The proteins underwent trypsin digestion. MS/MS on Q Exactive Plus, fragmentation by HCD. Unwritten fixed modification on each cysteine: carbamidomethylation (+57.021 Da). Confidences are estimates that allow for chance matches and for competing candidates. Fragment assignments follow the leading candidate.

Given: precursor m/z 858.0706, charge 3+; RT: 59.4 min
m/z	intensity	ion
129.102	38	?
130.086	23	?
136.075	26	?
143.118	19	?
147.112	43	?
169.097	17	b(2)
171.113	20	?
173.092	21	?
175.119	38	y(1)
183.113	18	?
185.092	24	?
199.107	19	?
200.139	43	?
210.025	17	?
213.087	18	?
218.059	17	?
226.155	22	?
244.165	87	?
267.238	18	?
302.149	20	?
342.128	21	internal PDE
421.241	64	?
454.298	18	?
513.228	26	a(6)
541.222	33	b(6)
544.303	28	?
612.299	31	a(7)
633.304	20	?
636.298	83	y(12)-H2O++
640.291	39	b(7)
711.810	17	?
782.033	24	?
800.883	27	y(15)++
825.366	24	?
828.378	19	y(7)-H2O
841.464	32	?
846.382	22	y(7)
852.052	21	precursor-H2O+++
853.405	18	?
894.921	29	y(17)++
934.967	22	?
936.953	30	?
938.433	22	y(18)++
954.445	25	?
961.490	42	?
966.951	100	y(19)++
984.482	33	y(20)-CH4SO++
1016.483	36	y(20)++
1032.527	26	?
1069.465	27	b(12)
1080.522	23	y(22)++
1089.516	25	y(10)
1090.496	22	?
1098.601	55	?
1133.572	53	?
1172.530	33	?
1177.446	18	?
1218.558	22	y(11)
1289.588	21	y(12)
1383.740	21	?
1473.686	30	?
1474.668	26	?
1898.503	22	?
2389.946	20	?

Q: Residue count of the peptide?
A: Length: 26 residues.

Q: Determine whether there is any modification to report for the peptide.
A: Yes; oxidation on M25.

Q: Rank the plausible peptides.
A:
1. APDEGAVGSSTPTIAEATASAHQTM(ox)R	secure, 99%